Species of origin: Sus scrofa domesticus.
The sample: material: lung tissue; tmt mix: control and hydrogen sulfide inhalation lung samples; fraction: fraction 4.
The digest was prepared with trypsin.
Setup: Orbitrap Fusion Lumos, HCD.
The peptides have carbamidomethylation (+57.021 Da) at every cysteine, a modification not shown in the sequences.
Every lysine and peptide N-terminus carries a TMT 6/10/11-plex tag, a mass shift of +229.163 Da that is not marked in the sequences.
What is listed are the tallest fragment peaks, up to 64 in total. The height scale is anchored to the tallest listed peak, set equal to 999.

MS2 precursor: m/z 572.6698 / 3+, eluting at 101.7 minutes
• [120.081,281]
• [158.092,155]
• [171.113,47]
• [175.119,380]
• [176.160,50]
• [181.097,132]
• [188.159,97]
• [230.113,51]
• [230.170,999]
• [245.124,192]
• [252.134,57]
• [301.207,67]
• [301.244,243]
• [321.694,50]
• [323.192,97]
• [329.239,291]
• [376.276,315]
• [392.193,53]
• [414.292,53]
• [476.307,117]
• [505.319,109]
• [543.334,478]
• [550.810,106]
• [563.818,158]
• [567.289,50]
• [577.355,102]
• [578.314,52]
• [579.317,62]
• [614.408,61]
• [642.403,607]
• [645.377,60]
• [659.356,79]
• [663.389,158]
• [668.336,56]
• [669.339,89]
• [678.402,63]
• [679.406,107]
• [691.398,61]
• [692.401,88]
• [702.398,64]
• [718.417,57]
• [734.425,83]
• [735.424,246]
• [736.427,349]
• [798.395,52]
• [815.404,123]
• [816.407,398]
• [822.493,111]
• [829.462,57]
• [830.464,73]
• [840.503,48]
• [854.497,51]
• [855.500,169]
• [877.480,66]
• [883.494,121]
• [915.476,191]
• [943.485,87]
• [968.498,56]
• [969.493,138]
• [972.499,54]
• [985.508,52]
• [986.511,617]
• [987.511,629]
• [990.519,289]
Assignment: ALEVPTAAAGTEK
Conf.: very strong
Mods: only the fixed ones
Share of listed intensity explained: 32%
Cleavages seen: 9 of 12
Observed mass: 1714.988 Da
Cleavage: one end was not made by the enzyme
Order taken from the database: P5-T6, G10-T11
Peak labels: 230.113 -> AGT internal, 230.170 -> intact tag, 301.207 -> b1, 323.192 -> y4-H2O++, 376.276 -> y1, 414.292 -> b2, 505.319 -> y2, 543.334 -> b3, 614.408 -> a4, 642.403 -> b4, 645.377 -> y4-H2O, 663.389 -> y4, 734.425 -> y5, 822.493 -> b6-H2O, 840.503 -> b6